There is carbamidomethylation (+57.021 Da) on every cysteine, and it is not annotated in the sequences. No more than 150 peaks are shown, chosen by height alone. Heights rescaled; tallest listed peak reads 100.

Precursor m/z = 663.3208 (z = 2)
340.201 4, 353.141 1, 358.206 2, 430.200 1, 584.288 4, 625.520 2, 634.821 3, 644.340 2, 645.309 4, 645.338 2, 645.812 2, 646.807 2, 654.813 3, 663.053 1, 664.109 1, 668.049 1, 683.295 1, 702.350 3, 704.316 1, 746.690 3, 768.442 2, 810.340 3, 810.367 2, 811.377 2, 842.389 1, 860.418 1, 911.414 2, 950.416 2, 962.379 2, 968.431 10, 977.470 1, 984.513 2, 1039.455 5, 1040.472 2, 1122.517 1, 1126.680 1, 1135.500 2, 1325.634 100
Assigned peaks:
810.367,y7
911.414,y8 +T
968.431,y9 +G
1039.455,y10 +A
584.288,y11^2 +K
634.821,y12^2 +T
358.206,b4
644.340,b7 +GTQ
860.418,b9 +TD
1122.517,b11 +FD
950.416,y9-H2O
340.201,b4-H2O
842.389,b9-H2O
654.813,precursor-NH3^2
1325.634,precursor
811.377,y7 isotope
Interpretation: GTKAGTQTDFDGK
Match probability: 99%
Molecular formula: C55H88N16O22 | Intensity explained: 78% | Bond coverage: 9 of 12 | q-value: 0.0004 | Protein's organism: Flavobacterium johnsoniae | Stretches of unproven order: T8-D9, F10-D11, G12-K13

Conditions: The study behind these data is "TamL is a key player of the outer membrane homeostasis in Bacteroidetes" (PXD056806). Sample from Flavobacterium johnsoniae. Sample details: medium: CYE medium. The protease used was trypsin. Recorded on timsTOF Pro.